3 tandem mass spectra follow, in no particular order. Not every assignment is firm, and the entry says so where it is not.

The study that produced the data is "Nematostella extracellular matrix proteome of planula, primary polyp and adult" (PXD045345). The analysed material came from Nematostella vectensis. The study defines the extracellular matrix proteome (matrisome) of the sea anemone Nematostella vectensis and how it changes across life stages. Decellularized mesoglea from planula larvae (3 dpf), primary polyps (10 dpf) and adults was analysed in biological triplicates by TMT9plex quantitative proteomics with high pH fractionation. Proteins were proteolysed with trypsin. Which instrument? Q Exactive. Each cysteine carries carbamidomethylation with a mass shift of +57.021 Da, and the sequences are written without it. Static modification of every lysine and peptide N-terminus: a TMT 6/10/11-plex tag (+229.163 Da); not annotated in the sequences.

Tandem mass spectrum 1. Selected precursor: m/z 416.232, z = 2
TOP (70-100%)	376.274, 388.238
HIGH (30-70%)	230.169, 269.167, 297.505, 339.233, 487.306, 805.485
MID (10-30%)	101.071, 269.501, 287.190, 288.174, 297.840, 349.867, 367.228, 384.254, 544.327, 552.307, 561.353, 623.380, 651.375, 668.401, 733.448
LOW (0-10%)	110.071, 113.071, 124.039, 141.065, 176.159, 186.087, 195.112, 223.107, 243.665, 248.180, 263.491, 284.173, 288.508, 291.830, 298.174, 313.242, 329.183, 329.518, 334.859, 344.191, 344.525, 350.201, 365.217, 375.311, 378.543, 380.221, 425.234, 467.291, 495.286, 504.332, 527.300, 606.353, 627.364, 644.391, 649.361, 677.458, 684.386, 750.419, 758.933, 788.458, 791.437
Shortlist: not identified
Measured neutral mass: 830.449 Da

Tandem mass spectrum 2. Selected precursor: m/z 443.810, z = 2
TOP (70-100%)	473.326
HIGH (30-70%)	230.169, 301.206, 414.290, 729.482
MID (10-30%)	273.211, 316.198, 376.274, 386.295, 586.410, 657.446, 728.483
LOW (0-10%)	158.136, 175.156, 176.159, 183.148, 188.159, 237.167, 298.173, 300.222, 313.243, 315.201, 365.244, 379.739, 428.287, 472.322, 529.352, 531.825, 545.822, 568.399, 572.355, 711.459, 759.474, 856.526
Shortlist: no peptide assigned
Measured neutral mass: 885.605 Da

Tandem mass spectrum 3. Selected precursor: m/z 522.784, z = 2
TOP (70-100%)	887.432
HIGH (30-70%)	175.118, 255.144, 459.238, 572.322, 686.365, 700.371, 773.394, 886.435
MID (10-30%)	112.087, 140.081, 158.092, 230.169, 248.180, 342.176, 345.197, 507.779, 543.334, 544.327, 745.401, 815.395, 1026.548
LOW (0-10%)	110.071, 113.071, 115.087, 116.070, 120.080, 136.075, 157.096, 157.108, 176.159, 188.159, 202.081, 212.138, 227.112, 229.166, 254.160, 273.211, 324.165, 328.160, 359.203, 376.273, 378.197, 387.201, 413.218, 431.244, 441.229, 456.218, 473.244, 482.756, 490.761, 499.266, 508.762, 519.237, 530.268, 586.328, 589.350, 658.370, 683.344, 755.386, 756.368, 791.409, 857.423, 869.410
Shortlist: {"DNINSPR": "95%"}
PTMs: only the fixed ones; Chemical formula: C40[13C]4H74N13[15N]O15; Calculated monoisotopic mass: 1043.5563 Da; Backbone bonds with an ion: 6 of 6; Taxon: Nematostella vectensis; Measured neutral mass: 1043.553 Da
Peak annotations: 255.144 y2-NH3; 700.371 y6; 686.365 b4; 175.118 y1; 572.322 b3; 459.238 b2; 773.394 b5; 230.169 cleaved tag; 345.197 b1; 544.327 a3; 745.401 a5; 112.087 immonium R-NH3; 158.092 y1-NH3; 342.176 y3-NH3; 755.386 b5-H2O; 359.203 y3; 586.328 y5; 658.370 a4; 456.218 y4-NH3; 473.244 y4; 431.244 a2; 683.344 y6-NH3; 157.108 y1-H2O; 202.081 int. NS; 756.368 b5-NH3; 254.160 y2-H2O; 441.229 b2-H2O